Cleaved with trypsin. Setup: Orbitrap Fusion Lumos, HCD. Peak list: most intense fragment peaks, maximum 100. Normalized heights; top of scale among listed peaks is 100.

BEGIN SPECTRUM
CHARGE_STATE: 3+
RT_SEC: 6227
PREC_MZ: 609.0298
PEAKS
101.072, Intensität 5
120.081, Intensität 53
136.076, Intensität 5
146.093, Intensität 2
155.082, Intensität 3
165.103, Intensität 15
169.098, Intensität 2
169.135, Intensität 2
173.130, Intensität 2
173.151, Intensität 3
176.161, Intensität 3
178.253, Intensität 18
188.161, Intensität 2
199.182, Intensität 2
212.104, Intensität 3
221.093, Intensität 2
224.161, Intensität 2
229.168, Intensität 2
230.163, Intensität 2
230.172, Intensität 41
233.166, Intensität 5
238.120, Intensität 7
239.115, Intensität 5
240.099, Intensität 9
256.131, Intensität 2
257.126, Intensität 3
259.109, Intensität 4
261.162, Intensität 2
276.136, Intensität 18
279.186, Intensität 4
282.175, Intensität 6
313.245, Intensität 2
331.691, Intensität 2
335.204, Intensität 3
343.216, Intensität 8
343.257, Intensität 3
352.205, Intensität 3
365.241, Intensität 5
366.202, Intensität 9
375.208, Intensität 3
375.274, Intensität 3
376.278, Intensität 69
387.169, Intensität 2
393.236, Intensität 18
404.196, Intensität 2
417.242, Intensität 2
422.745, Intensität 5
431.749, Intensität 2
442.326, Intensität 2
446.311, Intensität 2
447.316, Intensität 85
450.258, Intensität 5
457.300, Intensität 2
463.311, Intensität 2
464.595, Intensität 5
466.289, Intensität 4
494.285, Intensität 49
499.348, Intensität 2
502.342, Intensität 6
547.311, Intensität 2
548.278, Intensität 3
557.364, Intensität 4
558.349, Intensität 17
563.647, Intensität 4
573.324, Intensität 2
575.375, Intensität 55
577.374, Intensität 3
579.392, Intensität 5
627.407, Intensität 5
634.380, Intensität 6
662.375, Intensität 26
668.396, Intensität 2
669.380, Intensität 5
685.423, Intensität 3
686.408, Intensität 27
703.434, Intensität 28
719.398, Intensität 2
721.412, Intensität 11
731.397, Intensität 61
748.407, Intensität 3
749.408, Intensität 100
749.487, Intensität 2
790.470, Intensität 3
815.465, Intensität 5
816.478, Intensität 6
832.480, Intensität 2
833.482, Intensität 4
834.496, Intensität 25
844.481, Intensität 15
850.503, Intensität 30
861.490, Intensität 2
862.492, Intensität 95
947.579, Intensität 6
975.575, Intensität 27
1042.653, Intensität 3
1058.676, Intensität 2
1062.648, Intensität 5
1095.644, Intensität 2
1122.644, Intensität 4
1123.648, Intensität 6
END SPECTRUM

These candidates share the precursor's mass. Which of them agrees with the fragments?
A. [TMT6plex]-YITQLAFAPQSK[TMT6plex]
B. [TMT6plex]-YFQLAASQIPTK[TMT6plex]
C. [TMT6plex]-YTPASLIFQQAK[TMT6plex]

It is C, [TMT6plex]-YTPASLIFQQAK[TMT6plex].

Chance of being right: 99%
Fragment assignments:
749.408	b5
862.492	b6
447.316	y2
376.278	y1
731.397	b5-H2O
575.375	y3
120.081	imm. F
494.285	b2
230.172	cleaved tag
850.503	y5
703.434	y4
686.408	y4-NH3
975.575	b7
662.375	b4
834.496	a6
276.136	internal FQ
393.236	b1
558.349	y3-NH3
844.481	b6-H2O
721.412	a5
238.120	internal PAS-H2O
634.380	a4
947.579	a7
101.072	imm. Q
136.076	imm. Y
365.241	a1
233.166	internal IF-CO
557.364	y3-H2O
466.289	a2
833.482	y5-NH3
1122.644	b8
685.423	y4-H2O
257.126	internal QQ
261.162	internal IF
169.098	internal PA
256.131	internal PAS
404.196	internal FQQ
417.242	y5-NH3²⁺
224.161	y2²⁺
573.324	b3-H2O